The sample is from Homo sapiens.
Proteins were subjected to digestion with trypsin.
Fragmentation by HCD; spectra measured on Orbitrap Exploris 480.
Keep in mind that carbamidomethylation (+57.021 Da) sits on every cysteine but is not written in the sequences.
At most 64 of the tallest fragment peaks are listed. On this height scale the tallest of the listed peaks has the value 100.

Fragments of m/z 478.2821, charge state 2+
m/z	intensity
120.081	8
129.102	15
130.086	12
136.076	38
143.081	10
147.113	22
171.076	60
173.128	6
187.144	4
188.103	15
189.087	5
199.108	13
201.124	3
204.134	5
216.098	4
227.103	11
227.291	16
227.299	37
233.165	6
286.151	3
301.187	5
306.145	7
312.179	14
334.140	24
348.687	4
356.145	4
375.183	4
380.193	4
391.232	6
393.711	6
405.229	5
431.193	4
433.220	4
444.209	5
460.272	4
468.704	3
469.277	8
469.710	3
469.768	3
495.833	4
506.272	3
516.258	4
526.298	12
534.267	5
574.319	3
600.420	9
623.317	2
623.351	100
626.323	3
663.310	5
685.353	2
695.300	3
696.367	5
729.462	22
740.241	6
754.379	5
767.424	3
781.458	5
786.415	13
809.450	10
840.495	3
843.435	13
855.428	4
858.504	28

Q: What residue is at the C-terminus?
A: Lysine [K].

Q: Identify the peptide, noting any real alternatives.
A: PEELRAIK
Probability: 0.98

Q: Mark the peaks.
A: y(1)-H2O (129.102), y(1)-NH3 (130.086), y(1) (147.113), a(2) (199.108), b(2) (227.103), b(6)++ (348.687), b(3) (356.145), b(7)++ (405.229), prec-H2O++ (469.277), prec-NH3++ (469.768), y(5) (600.420), b(6) (696.367), y(6) (729.462), a(7) (781.458), b(7) (809.450), y(7)-H2O (840.495), y(7) (858.504)